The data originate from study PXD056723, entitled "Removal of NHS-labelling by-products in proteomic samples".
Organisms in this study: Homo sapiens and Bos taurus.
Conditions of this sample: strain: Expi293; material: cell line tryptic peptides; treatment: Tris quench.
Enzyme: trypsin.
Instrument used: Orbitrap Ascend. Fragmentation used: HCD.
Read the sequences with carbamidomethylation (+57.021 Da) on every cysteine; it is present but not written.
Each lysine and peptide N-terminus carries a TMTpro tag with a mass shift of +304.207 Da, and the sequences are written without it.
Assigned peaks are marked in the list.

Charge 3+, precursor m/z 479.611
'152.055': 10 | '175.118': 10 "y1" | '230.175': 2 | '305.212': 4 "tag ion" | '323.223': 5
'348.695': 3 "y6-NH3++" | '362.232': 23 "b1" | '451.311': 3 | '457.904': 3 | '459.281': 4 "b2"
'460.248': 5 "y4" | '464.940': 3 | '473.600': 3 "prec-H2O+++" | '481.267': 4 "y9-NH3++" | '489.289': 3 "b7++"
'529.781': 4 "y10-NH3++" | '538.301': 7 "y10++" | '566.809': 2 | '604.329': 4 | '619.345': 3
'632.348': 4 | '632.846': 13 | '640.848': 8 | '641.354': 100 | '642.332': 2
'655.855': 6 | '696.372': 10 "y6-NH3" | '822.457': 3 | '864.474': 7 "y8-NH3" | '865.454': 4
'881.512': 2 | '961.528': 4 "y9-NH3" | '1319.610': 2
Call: GPPPAPRPTSR, 99%
Calculated monoisotopic mass: 1435.8220 Da
Intensity explained: 33%
Neutral mass: 1435.811 Da
Order taken from the database: P3-R7, P8-S10